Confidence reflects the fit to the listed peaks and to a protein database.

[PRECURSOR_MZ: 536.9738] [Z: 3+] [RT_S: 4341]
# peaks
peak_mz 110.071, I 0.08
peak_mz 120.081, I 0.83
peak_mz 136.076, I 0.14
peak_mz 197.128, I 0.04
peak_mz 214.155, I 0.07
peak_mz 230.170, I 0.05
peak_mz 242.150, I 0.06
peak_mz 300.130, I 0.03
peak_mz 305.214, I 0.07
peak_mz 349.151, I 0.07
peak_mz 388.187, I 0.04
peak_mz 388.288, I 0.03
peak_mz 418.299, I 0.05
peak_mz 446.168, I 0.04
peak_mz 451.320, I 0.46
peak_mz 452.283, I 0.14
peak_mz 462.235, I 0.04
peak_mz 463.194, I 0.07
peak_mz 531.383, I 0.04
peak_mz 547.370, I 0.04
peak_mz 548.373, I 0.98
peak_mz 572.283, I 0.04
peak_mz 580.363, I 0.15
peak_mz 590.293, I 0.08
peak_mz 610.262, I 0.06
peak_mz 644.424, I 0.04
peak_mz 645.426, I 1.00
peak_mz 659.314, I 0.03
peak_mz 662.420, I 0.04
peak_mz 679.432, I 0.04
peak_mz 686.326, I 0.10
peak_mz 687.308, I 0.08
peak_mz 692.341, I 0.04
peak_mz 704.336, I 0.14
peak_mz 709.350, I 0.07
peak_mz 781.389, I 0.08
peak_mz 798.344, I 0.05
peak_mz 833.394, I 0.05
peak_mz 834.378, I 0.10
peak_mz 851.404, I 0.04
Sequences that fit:
1) QIYGQNFIPPK(tmtpro): firm
Elemental formula: C70[13C]7H118N16[15N]2O19
Calculated mass: 1607.8996 Da
Precursor error: -0.0 ppm
Explained intensity: 81%
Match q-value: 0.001
Organism: Rattus norvegicus
Precursor neutral mass: 1607.900 Da
Order taken from the database: Q1-I2, Y3-G4
Peak labels: 120.08 (immonium F); 136.08 (immonium Y); 214.16 (a2); 242.15 (b2); 300.13 (int(GQN)); 305.21 (cleaved tag); 349.15 (int(YGQ)); 388.19 (b3-NH3); 451.32 (y1); 462.24 (b4); 463.19 (int(YGQN)); 548.37 (y2); 572.28 (b5-H2O); 590.29 (b5); 645.43 (y3); 686.33 (b6-H2O); 687.31 (b6-NH3); 704.34 (b6); 833.39 (b7-H2O); 834.38 (b7-NH3); 851.40 (b7)

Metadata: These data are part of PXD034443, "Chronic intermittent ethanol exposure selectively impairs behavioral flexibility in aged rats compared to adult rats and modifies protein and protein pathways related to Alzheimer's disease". The analysed material came from Rattus norvegicus. The proteins had been digested by trypsin. Spectra were acquired on Q Exactive HF.